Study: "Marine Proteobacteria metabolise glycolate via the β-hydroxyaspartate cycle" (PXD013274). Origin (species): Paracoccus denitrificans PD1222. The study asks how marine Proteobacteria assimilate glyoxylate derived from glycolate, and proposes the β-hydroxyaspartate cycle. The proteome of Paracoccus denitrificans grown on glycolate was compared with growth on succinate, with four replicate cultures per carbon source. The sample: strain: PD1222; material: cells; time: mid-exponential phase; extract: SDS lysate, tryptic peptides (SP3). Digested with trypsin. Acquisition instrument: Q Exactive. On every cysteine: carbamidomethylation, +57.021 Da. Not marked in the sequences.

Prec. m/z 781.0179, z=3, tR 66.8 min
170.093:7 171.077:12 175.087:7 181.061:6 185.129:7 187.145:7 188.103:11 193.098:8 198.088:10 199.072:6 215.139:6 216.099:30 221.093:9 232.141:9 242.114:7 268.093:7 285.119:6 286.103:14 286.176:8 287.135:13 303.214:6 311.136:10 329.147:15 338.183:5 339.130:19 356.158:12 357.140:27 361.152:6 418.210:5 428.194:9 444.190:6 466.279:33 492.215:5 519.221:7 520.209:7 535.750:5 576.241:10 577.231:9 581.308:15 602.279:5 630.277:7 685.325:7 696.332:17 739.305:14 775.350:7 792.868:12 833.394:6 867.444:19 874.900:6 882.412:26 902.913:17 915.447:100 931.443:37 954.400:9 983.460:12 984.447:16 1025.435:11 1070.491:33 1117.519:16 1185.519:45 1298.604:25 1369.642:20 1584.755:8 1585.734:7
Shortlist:
  QSSAYGYSQALDSTWDDYRK (high)
Mods: none
Calculated monoisotopic mass: 2340.0295 Da
Precursor mass error: +1.0 ppm
Explained intensity: 58%
Bond coverage: 14 of 19
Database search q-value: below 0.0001
Source protein: Transglycosylase SLT domain-containing protein (Pden_2668, A1B5G1)
Position in protein: 89-108
Organism: Paracoccus denitrificans
Neutral mass: 2340.032 Da
Order not fixed by the main ion series: Q1-S2, S3-A4, G6-Y7, S8-Q9, R19-K20
Assigned peaks:
y2 +RK 303.214
y3 +Y 466.279
y4 +D 581.308
y5 +D 696.332
y6 +W 882.412
y7 +T 983.460
y8 +S 1070.491
y8²⁺ 535.750
y9 +D 1185.519
y10 +L 1298.604
y11 +A 1369.642
y11²⁺ 685.325
y13²⁺ +SQ 792.868
y15²⁺ +GY 902.913
y16²⁺ +Y 984.447
b2 +QS 216.099
b2-H2O 198.088
b2-NH3 199.072
b3-H2O 285.119
b3-NH3 286.103
b4-H2O 356.158
b4-NH3 357.140
b5-H2O 519.221
b5-NH3 520.209
b6-H2O 576.241
b6-NH3 577.231
b7-H2O 739.305
b9-H2O 954.400
b10-H2O 1025.435
a2 188.103
precursor-NH3³⁺ 775.350
int AL 185.129
int YG-CO 193.098
int YG 221.093
int SQA 287.135